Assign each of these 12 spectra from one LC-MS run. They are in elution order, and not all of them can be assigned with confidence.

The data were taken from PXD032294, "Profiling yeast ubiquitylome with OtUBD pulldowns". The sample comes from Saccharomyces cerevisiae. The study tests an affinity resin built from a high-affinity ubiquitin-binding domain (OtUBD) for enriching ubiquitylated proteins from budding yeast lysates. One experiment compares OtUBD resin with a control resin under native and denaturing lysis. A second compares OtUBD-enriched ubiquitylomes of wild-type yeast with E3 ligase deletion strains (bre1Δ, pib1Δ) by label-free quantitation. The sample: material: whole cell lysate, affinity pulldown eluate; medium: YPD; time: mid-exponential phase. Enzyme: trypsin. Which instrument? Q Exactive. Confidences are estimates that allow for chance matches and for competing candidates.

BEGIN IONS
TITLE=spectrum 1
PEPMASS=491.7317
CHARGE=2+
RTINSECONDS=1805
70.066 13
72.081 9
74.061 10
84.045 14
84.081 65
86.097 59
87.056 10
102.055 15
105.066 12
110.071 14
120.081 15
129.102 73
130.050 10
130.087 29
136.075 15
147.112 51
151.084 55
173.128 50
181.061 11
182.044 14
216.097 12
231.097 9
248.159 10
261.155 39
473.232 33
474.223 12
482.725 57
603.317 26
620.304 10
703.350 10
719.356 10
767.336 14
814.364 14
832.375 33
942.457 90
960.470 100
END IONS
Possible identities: none found

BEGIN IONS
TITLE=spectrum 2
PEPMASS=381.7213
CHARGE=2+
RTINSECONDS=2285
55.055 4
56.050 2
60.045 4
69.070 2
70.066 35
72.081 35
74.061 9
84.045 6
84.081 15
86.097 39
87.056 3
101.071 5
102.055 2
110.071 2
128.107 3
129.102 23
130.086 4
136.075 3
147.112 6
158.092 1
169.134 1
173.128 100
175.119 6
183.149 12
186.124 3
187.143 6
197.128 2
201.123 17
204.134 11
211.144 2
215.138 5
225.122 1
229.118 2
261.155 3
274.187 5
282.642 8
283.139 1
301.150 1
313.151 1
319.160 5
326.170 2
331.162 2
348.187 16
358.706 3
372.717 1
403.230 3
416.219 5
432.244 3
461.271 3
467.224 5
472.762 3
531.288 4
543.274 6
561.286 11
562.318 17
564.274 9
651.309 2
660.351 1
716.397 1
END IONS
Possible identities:
#1 SITISNK | 0.80
Peak identities: y(1) 147.11 | y(2) 261.16 | y(3) 348.19 | y(4) 461.27 | y(5) 562.32 | b(2) 201.12 | y(1)-H2O 129.10 | y(1)-NH3 130.09 | y(3)-NH3 331.16 | a(1) 60.05 | a(2) 173.13 | precursor-H2O++ 372.72 | int. IT-CO 187.14 | int. IT-H2O 197.13 | int. IT 215.14 | T immonium 74.06 | K-NH3 immonium 84.08 | L/I immonium 86.10 | N immonium 87.06
Further peaks fit a co-eluting peptide: TVELDGK [z=2] - y(2) 204.13 | y(3) 319.16 | y(4) 432.24 | y(5) 561.29 | y(6) 660.35

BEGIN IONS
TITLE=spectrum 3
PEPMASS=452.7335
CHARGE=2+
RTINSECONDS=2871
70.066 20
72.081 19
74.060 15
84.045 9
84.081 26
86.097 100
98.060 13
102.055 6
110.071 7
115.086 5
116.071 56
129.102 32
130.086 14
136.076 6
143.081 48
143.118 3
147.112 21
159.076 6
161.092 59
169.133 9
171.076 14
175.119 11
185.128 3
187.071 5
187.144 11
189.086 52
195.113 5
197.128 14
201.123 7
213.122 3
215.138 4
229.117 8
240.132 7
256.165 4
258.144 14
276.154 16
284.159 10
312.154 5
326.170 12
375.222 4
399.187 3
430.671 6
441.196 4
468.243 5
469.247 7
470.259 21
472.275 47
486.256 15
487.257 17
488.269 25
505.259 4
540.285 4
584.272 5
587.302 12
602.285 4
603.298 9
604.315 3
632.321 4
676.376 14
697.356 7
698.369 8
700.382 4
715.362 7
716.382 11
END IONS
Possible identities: no reliable match

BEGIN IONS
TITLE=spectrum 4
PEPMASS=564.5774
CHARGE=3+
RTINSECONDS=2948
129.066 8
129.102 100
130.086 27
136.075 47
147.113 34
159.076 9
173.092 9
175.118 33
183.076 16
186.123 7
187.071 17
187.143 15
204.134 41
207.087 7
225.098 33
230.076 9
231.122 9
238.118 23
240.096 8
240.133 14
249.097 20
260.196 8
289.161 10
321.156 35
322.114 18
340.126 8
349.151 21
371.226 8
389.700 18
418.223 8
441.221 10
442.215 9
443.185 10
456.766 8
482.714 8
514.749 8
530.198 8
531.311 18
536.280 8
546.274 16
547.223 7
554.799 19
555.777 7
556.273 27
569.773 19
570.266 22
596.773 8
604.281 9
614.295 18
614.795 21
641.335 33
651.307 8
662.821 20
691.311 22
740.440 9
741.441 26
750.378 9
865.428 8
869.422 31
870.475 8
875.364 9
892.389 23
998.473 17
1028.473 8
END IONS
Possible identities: none found

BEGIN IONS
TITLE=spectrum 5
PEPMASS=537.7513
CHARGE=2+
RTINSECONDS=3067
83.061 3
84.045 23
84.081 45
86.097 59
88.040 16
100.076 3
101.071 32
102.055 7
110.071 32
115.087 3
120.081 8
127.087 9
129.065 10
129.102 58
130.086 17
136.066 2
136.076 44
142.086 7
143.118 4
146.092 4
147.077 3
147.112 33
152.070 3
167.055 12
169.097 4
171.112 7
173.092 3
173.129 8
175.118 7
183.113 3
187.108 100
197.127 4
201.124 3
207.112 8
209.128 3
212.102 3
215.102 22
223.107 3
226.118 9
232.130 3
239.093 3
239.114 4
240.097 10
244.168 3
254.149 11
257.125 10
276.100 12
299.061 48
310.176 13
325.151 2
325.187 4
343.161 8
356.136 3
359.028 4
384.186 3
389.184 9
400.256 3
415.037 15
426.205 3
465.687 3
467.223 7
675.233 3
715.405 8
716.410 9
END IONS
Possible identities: not identified

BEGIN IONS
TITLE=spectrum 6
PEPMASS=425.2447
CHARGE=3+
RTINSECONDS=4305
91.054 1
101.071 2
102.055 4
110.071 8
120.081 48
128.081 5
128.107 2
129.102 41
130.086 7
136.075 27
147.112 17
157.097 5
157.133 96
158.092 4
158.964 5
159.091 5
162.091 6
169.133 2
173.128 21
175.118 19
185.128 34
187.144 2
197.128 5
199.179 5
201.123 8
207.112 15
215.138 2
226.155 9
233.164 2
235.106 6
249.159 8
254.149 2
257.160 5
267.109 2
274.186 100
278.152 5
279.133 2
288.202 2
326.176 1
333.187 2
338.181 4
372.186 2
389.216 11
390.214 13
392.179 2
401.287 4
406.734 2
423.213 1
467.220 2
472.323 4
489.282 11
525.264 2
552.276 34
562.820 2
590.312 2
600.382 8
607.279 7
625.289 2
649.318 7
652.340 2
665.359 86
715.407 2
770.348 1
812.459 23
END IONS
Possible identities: none found

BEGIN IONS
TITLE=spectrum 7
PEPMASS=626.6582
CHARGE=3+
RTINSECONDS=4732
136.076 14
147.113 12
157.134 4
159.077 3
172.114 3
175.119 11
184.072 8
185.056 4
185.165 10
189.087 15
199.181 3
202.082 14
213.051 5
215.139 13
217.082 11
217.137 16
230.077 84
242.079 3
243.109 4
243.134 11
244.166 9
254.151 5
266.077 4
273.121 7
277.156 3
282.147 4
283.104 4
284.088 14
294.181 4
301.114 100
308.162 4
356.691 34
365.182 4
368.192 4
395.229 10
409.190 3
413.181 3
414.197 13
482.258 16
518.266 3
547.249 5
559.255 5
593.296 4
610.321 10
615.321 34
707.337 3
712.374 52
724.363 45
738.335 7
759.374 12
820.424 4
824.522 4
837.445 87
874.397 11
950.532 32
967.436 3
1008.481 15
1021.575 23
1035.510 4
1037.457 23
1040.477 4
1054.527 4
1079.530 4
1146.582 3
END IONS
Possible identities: no confident match

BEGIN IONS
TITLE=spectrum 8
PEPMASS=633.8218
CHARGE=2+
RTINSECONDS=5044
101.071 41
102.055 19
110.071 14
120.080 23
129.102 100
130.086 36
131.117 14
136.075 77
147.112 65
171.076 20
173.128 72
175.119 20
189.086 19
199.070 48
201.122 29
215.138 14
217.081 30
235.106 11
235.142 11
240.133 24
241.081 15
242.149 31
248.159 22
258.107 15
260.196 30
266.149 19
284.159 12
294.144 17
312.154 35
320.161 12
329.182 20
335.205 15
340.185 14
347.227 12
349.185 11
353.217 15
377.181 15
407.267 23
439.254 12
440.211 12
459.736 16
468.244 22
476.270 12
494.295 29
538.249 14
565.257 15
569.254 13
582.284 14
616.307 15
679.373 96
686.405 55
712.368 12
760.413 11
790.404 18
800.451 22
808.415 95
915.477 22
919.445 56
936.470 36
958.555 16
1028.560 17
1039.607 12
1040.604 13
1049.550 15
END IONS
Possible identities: not identified

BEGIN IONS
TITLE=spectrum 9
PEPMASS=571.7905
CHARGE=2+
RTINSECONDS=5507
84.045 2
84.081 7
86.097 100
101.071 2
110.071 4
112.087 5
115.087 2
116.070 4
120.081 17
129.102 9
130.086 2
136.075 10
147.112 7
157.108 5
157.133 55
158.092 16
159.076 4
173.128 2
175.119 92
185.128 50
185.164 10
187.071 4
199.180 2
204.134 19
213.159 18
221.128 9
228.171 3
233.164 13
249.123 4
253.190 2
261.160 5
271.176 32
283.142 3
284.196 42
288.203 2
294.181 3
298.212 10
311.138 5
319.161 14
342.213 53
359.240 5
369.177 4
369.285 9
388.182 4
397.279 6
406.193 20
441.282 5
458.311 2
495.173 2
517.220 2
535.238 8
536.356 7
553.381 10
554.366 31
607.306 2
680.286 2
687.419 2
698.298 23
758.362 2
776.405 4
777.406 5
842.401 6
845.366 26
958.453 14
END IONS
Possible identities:
#1 AIVFYETDGK | 0.50
Peak identities: y(1) 147.11 | y(2) 204.13 | y(3) 319.16 | y(8) 958.45 | b(2) 185.13 | b(3) 284.20 | y(1)-H2O 129.10 | y(1)-NH3 130.09 | a(2) 157.13 | E-H2O immonium 84.05 | K-NH3 immonium 84.08 | L/I immonium 86.10 | F immonium 120.08 | Y immonium 136.08

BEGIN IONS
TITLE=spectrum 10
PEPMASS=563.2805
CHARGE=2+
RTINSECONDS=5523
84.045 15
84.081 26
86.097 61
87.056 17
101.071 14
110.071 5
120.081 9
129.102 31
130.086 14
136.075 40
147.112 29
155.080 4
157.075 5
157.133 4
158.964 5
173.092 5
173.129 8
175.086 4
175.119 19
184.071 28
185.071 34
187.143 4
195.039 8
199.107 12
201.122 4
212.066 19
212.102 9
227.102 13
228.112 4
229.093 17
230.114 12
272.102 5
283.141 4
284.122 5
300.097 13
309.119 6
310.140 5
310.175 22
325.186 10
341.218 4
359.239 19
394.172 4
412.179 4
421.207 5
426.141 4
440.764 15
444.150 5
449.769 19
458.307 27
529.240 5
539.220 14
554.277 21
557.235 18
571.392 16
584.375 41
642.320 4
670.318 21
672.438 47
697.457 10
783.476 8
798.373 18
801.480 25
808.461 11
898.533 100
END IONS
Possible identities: not identified

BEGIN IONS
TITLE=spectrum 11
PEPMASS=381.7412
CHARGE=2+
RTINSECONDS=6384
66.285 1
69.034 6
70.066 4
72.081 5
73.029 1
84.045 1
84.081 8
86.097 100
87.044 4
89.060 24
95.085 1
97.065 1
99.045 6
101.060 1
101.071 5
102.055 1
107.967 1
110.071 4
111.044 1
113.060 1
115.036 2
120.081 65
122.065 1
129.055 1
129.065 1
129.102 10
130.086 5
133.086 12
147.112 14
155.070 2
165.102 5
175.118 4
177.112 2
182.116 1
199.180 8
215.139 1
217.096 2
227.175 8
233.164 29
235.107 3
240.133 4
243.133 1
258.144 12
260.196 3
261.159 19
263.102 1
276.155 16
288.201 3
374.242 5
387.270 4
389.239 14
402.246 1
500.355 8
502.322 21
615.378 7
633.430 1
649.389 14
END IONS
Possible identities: unknown

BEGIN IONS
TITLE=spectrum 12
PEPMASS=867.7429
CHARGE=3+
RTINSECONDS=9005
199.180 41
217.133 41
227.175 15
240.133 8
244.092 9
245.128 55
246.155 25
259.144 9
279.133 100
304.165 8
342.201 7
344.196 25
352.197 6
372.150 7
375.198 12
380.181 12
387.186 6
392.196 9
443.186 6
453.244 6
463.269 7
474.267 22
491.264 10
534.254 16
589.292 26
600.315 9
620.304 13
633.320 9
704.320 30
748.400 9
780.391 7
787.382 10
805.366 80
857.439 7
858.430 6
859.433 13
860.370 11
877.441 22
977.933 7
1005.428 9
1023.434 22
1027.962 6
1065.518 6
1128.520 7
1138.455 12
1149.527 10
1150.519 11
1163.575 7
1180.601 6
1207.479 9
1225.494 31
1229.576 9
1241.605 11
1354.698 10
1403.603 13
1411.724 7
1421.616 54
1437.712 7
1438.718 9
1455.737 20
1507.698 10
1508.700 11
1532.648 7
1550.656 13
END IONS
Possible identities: no peptide assigned